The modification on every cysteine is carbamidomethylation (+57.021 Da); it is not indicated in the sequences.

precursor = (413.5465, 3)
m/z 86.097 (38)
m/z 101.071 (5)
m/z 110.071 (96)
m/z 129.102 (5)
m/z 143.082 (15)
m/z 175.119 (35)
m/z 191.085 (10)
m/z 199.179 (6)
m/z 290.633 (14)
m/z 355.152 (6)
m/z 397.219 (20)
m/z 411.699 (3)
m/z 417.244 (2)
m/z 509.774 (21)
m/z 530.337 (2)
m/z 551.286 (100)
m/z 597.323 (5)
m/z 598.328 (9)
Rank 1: HGGRGDELLER, firm
Theoretical neutral mass: 1237.6163 Da
Intensity explained: 76%
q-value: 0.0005
Protein: Amino-acid acetyltransferase (argA, P0A0Z9)
Order not shown by the fragments: G2-D6, L9-E10
Peak annotations:
175.12 y1
417.24 y3
530.34 y4
551.29 y10(2+)
290.63 b6(2+)
355.15 b7(2+)
411.70 b8(2+)
86.10 imm(L/I)
110.07 imm(H)

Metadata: The sample under study is from Pseudomonas putida KT2440. The sample: strain: PaW85 (KT2440 isogenic); material: whole cells; genotype: wild type; medium: M9 glucose + casamino acids; time: mid-log phase. The sample was digested using trypsin. Acquired on LTQ Orbitrap XL.